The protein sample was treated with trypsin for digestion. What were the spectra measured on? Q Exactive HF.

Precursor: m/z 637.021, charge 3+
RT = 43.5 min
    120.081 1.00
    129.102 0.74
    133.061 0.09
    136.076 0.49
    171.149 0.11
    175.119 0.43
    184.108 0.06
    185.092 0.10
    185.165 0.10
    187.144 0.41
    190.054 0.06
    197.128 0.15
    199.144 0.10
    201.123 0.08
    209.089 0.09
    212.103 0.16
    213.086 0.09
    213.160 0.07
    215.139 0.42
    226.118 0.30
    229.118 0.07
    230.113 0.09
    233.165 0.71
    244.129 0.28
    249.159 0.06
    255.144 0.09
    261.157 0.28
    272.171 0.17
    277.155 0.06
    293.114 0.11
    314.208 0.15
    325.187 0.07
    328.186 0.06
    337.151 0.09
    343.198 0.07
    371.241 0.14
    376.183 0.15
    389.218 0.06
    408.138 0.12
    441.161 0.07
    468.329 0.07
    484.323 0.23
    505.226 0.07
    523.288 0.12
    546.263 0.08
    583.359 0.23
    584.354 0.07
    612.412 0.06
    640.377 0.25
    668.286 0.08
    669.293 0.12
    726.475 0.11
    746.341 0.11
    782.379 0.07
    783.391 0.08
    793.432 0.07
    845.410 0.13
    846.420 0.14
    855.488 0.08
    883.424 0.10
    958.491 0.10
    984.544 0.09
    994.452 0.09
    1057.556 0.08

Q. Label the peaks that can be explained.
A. 120.081 b2-NH3^2, 175.119 y1, 255.144 y2-NH3, 272.171 y2, 328.186 internal LVD, 371.241 y3, 468.329 b4, 484.323 y4, 583.359 b5, 612.412 y5, 640.377 b6, 984.544 y8

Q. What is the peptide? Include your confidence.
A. RVLVDGPSTEENKIVPR (very high, 99%)
Apparently also in the isolation window: TIVIVAEGAQDR, charge 2, m/z 636.35; its peaks: 215.139 b2, 314.208 b3, 546.263 y5, 746.341 y7, 845.410 y8, 958.491 y9, 1057.556 y10